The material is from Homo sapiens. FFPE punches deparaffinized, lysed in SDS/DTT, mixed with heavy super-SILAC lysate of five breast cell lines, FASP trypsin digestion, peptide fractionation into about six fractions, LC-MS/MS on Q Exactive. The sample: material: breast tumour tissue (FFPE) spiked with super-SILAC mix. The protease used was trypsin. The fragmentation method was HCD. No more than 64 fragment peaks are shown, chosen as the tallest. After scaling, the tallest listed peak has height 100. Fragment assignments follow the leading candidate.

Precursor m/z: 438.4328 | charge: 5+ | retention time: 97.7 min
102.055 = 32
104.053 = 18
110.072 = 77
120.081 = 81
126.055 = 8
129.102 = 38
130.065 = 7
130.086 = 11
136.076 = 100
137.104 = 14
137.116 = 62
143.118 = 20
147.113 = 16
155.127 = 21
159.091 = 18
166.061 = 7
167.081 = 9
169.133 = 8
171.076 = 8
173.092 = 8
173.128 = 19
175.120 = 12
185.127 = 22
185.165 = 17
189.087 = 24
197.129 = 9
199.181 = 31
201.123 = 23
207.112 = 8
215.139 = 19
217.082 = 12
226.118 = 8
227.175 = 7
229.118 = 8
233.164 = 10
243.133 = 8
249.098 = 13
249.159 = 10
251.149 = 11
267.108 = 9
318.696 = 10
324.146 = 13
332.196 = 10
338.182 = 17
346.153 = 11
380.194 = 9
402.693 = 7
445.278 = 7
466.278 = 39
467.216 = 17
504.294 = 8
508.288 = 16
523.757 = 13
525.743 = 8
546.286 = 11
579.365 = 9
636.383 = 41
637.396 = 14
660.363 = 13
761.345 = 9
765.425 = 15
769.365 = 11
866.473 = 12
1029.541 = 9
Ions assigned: 102.055 = imm(E) | 104.053 = imm(M) | 110.072 = imm(H) | 129.102 = y1-18 | 130.086 = y1-17 | 136.076 = imm(Y) | 147.113 = y1 | 199.181 = a2 | 227.175 = b2 | 318.696 = y5^2 | 380.194 = internal-LEH | 466.278 = y3 | 523.757 = b9^2 | 579.365 = y4 | 636.383 = y5 | 765.425 = y6 | 866.473 = y7 | 1029.541 = y8
Hits:
* LLEHVEMHGLYTEGLYRK (almost certain, 99%)
Modified residues: none; Bond coverage: 9 of 17; Organism: Homo sapiens